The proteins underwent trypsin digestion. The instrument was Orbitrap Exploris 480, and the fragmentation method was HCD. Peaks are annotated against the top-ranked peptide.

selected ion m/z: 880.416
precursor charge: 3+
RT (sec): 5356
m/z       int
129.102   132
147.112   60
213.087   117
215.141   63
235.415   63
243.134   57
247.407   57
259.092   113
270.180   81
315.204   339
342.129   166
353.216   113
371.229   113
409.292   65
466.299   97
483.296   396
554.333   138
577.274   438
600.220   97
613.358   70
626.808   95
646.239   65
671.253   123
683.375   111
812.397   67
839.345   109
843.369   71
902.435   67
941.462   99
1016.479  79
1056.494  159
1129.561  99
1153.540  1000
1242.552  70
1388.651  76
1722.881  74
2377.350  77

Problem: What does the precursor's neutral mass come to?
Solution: Result 2638.226 Da; calc: (m/z − 1.00728) × 3.

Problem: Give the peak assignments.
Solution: 1153.540: y11, 577.274: y11^2+, 483.296: y5, 315.204: y3, 342.129: PDE internal, 1056.494: y10, 554.333: y6, 129.102: a2, 671.253: PDEEEA internal, 213.087: PD internal, 371.229: b4, 259.092: EE internal, 353.216: b4-H2O, 683.375: y7, 941.462: y9, 1129.561: b10, 466.299: b5-H2O, 600.220: PDEEE internal, 626.808: y12^2+, 270.180: b3, 1016.479: b9, 613.358: b6, 902.435: b8, 812.397: y15^2+, 215.141: IT internal, 147.112: y1, 243.134: LE internal

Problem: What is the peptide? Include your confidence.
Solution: GVITLEEC(cam)NLEEVPDEEEAPAPAK
Match confidence: firm, 99%

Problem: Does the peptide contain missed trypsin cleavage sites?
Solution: None were missed.